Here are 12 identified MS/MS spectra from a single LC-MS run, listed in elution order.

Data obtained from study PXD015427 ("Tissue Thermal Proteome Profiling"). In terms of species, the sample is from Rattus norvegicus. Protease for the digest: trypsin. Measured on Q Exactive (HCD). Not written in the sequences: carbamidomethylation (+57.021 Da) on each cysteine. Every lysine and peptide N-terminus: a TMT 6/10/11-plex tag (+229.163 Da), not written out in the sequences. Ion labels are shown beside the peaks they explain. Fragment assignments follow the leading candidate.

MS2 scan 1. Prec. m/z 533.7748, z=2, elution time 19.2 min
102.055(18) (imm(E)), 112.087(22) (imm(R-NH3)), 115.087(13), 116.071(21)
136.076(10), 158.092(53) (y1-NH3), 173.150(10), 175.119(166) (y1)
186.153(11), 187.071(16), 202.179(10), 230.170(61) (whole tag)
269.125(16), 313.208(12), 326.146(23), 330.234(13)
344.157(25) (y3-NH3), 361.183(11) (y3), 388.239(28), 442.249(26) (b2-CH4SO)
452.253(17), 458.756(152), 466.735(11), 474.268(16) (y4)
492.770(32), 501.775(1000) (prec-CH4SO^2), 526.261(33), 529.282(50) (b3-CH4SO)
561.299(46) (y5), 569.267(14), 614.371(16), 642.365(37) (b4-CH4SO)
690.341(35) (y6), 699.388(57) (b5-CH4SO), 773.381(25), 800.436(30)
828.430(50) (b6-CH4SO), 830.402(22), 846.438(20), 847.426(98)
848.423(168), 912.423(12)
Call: M(+15.99)ESLGER
Assignment confidence: probable, 90%
Precursor error: +2.2 ppm

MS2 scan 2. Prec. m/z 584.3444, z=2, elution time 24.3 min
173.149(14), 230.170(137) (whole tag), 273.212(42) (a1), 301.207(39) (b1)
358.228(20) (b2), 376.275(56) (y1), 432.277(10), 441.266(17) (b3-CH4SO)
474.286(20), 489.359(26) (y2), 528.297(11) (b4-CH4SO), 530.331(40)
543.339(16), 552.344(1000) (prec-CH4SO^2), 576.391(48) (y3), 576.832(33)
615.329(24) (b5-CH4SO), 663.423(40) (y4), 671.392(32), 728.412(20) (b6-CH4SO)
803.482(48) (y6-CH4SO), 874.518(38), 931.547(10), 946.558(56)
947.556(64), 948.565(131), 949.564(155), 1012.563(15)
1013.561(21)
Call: AGM(+15.99)SSLK
Assignment confidence: probable, 90%
Precursor error: +0.6 ppm

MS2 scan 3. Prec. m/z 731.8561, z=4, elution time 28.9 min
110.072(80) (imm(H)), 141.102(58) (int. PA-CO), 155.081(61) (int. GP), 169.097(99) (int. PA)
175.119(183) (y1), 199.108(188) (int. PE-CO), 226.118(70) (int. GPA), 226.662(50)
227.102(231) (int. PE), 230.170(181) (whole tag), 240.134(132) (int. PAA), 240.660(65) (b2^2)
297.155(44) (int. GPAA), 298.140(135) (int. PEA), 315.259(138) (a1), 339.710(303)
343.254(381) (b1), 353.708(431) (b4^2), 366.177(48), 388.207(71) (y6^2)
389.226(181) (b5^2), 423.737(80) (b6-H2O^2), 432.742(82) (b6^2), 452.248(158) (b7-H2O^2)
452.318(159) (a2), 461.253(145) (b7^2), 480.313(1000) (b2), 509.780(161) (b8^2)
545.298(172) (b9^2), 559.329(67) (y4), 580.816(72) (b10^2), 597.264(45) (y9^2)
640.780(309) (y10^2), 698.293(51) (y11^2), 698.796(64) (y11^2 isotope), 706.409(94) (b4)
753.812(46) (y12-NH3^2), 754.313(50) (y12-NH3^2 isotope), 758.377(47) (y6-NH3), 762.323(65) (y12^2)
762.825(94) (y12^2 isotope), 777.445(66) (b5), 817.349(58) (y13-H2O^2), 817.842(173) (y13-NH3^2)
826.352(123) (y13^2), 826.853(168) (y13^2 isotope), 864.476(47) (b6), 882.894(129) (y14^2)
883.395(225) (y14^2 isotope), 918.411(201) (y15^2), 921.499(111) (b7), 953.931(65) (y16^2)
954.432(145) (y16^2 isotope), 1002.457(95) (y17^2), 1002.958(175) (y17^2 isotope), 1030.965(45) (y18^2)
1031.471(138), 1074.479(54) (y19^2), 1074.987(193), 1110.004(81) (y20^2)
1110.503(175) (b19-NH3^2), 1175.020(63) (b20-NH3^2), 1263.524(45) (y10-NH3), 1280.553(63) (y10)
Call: IHPEASGPAAIQQDSCEESEVRER
Assignment confidence: confident, 99%
Precursor error: +0.7 ppm

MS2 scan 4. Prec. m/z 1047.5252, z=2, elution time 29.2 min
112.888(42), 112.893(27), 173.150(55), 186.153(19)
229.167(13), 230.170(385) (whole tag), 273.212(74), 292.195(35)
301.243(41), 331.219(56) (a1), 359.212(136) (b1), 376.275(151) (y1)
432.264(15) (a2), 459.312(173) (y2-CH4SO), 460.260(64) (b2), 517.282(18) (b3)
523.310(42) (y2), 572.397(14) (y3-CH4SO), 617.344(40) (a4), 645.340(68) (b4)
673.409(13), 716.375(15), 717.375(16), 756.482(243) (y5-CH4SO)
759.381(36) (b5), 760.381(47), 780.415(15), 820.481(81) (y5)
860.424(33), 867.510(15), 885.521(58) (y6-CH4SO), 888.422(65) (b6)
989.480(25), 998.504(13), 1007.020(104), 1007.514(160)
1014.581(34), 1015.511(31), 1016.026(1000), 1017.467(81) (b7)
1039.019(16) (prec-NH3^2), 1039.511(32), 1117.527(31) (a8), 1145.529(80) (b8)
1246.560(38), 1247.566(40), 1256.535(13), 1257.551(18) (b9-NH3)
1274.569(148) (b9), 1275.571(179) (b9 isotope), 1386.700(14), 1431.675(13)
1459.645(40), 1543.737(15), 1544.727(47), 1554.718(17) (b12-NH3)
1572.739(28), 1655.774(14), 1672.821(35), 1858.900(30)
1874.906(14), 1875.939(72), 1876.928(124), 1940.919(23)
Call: ETGQNEEQEPSIM(+15.99)K
Assignment confidence: confident, 99%
Precursor error: +0.3 ppm

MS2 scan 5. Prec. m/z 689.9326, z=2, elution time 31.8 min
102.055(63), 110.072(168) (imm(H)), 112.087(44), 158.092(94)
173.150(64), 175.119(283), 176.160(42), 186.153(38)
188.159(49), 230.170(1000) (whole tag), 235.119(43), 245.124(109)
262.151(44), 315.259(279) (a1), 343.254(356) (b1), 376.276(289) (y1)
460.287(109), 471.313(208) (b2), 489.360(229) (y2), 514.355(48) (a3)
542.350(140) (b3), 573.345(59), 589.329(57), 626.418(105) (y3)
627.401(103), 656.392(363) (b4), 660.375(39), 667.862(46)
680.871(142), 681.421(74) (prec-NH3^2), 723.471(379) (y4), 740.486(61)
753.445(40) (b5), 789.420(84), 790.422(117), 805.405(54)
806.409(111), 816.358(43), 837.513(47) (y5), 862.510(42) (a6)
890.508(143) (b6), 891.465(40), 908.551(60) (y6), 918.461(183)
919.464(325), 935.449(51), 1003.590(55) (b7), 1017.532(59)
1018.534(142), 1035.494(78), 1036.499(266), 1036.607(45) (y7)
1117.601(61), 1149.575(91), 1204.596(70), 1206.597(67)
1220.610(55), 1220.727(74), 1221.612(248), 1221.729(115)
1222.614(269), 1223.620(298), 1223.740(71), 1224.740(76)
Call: LQANPHLK
Assignment confidence: confident, 99%
Precursor error: +0.6 ppm
Probably mixed in: ITESEEVVSR [z=2] - 175.119 = y1; 262.151 = y2; 460.287 = y4; 573.345 = b3; 589.329 = y5; 660.375 = b4; 789.420 = b5; 805.405 = y7; 918.461 = b6; 1017.532 = b7; 1035.494 = y9

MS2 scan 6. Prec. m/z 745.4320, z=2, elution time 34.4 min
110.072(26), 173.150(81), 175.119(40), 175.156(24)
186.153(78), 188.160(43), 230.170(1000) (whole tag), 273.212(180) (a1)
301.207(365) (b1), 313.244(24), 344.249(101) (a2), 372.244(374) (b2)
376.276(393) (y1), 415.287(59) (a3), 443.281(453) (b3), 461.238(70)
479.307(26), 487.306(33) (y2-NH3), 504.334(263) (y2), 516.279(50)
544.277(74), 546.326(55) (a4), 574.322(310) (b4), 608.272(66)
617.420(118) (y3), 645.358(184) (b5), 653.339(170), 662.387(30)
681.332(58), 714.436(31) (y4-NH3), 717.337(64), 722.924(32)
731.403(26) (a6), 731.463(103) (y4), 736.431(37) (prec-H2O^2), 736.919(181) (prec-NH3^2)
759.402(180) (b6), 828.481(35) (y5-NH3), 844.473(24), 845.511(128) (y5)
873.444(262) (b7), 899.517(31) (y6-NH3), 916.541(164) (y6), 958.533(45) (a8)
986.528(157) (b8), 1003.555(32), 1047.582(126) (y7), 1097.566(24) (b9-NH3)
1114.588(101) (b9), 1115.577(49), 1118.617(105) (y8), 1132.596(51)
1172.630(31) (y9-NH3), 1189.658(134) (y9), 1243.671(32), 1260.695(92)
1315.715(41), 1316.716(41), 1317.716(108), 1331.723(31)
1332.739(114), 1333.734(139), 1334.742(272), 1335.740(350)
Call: AAAMANNLQK
Assignment confidence: confident, 99%
Precursor error: +0.4 ppm

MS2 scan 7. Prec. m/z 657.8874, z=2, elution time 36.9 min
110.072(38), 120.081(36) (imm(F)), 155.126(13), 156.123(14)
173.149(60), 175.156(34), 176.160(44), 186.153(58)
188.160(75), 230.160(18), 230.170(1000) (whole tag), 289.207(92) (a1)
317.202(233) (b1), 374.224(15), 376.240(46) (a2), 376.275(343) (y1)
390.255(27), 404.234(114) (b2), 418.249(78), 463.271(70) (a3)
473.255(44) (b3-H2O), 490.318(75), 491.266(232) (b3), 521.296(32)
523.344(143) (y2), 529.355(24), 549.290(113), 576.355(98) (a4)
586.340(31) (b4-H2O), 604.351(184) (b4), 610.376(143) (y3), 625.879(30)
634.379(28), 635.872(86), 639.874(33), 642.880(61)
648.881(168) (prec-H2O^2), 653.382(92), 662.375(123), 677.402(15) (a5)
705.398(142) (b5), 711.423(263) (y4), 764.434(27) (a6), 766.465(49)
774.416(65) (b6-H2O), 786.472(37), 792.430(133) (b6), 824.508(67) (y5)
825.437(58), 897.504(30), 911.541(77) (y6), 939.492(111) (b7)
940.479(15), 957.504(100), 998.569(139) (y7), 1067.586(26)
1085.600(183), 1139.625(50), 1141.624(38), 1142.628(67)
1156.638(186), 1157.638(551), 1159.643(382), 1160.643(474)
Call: SSSITSFK
Assignment confidence: confident, 99%
Precursor error: +0.4 ppm

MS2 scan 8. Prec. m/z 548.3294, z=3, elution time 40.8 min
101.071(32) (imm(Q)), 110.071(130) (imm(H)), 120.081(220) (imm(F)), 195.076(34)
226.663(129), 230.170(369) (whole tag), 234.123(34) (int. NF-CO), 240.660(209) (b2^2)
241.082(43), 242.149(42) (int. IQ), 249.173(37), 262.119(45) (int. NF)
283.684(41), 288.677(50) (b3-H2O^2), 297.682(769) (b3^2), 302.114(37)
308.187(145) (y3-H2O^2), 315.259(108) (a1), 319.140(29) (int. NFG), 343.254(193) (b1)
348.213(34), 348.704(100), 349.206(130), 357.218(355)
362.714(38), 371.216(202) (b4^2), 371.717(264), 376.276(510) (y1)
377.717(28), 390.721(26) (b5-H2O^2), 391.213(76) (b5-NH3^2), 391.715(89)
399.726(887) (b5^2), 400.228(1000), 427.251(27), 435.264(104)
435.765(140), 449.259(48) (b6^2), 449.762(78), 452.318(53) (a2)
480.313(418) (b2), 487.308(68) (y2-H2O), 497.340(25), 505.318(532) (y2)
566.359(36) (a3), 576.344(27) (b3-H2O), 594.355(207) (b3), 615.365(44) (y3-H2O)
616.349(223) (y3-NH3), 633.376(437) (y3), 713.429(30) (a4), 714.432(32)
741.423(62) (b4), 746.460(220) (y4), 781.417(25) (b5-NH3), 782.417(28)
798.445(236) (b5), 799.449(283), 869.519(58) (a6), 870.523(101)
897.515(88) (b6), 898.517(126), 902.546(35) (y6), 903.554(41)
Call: IHNFGVIQEK
Assignment confidence: confident, 99%
Precursor error: +3.4 ppm

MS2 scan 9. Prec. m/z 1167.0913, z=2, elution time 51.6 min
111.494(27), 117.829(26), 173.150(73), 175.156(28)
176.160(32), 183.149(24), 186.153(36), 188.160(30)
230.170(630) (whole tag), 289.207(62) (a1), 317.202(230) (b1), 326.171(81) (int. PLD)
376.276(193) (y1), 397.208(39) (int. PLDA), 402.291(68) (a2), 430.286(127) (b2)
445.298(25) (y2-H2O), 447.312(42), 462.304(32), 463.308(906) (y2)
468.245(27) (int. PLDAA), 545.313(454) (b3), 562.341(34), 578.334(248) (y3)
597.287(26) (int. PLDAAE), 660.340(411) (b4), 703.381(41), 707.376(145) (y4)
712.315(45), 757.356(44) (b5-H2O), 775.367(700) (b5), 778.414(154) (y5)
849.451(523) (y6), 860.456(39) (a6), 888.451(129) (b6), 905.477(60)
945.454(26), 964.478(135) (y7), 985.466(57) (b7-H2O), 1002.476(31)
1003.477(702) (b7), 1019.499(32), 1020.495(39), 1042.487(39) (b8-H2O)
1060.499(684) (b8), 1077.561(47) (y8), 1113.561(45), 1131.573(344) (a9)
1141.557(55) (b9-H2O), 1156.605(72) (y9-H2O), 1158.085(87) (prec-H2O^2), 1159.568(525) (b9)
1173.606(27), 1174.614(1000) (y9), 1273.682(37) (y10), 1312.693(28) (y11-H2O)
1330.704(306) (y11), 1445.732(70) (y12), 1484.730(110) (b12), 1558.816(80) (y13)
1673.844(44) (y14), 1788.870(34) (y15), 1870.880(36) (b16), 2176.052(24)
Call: SLDDDLDGVPLDAAEDSK
Assignment confidence: confident, 99%
Precursor error: -0.3 ppm

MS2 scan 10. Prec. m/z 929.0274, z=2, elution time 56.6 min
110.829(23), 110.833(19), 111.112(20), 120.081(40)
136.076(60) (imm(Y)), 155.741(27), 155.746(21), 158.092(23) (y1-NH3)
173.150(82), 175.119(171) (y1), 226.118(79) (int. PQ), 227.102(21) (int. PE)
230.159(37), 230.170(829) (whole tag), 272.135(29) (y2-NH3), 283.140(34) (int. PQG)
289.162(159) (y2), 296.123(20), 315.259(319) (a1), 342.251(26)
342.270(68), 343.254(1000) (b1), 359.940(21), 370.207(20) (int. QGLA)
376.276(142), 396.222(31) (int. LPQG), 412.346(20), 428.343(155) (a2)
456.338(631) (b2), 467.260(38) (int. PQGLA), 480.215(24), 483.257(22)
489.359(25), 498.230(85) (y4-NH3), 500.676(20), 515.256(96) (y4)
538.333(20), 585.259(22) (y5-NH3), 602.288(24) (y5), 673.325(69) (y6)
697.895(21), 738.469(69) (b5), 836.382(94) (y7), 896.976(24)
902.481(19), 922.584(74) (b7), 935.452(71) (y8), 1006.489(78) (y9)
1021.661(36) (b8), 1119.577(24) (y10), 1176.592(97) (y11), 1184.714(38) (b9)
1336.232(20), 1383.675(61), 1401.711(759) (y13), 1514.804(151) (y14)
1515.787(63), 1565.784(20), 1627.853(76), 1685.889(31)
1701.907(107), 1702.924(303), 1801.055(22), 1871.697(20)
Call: LLPQGLAVYASPENR
Assignment confidence: confident, 99%
Precursor error: +2.3 ppm

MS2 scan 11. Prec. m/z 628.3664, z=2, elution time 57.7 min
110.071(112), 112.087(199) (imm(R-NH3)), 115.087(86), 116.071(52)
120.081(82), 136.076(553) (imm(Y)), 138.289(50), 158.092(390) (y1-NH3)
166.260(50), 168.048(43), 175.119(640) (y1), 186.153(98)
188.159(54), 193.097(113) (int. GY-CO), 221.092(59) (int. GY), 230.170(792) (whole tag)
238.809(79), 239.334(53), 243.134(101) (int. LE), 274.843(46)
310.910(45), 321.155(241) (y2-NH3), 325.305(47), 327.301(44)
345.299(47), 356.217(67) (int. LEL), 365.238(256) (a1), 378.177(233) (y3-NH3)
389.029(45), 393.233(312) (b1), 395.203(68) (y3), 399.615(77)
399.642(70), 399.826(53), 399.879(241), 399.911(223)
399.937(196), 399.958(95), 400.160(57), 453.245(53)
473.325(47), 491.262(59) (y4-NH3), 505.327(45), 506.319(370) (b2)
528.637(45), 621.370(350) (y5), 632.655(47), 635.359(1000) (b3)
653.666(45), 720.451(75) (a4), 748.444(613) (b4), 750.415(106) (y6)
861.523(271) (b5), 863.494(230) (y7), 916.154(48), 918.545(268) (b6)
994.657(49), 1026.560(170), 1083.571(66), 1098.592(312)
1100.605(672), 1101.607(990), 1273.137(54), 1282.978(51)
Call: YLELLGYR
Assignment confidence: confident, 99%
Precursor error: +0.6 ppm

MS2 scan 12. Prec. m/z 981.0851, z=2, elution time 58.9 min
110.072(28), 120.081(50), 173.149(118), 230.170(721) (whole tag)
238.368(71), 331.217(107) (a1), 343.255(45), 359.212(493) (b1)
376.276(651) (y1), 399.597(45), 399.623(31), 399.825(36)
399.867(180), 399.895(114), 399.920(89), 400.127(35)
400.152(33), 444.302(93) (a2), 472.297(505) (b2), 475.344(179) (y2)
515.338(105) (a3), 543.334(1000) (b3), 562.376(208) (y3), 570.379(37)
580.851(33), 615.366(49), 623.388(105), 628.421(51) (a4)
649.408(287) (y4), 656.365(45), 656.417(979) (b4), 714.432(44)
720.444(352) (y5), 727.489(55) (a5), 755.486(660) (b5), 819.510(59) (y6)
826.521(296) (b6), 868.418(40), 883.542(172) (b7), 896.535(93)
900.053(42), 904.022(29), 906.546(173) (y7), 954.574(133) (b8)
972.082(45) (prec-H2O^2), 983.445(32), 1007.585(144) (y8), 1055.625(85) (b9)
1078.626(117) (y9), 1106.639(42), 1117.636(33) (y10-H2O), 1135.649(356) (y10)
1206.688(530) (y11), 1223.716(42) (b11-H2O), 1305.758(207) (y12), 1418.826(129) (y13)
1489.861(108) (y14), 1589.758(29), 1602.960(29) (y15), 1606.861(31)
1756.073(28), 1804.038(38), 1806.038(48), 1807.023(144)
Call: ELALVAGATSVASSVK
Assignment confidence: confident, 99%
Precursor error: -2.7 ppm